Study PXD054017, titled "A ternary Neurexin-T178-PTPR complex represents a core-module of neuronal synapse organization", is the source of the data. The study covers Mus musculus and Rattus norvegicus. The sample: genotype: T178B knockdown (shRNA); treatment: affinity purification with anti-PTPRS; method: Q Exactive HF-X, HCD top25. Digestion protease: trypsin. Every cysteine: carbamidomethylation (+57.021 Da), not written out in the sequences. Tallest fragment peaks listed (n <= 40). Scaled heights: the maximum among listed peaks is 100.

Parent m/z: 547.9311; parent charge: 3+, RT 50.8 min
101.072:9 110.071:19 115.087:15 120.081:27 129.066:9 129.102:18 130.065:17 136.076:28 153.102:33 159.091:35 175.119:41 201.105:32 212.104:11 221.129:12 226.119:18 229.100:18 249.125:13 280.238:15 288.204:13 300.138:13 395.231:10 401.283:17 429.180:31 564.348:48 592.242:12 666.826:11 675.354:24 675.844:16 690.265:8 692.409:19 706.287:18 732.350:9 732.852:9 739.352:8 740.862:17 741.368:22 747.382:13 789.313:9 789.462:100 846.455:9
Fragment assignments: 175.119: y1; 288.204: y2; 401.283: y3; 564.348: y4; 692.409: y5; 789.462: y6; 395.231: y6(2+); 229.100: b2; 300.138: b3; 429.180: b4; 592.242: b5; 706.287: b6; 201.105: a2; 226.119: internal PQ; 101.072: Q immonium; 136.076: Y immonium
Sequences that fit:
#1 PMAEYNM(+15.99)PQYILR - 99%
Calculated mass: 1640.7691 Da
Precursor mass error: +1.5 ppm
Intensity explained: 53%
Cleavages seen: 11 of 12
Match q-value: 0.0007
Precursor neutral mass: 1640.771 Da
Cleavage: one end was not made by the enzyme
Order taken from the database: P1-M2